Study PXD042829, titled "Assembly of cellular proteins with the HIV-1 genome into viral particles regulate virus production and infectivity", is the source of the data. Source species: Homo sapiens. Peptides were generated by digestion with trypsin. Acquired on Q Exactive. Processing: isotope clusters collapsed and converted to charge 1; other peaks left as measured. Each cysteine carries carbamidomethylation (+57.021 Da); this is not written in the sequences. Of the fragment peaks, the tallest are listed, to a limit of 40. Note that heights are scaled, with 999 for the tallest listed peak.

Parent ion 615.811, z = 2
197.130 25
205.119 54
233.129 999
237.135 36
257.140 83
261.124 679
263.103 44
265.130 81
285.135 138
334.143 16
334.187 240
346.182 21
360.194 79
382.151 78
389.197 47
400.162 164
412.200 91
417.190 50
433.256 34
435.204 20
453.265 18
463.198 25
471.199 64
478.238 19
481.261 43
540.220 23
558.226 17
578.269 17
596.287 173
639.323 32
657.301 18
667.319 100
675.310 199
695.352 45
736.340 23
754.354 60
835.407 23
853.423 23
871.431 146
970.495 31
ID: PYVPVHFDASV (prob. 99%)
PTMs: none | Calculated monoisotopic mass: 1229.6081 Da | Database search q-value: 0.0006 | Cleavage: one end was not made by the enzyme | Residues the ladder does not order: P1-Y2, P4-V5, H6-D8, S10-V11
Peak annotations:
int. VP: 197.130
y2: 205.119
a2: 233.129
int. VH: 237.135
int. HF-28: 257.140
b2: 261.124
int. FD: 263.103
int. HF: 285.135
int. FDA: 334.143
int. PVH: 334.187
b3: 360.194
int. HFD: 400.162
int. VPVH: 433.256
int. HFDA: 471.199
b8(2+): 478.238
int. PVHFD: 596.287
y6-18: 657.301
int. PVHFDA: 667.319
y6: 675.310
y8-18: 853.423
y8: 871.431
y9: 970.495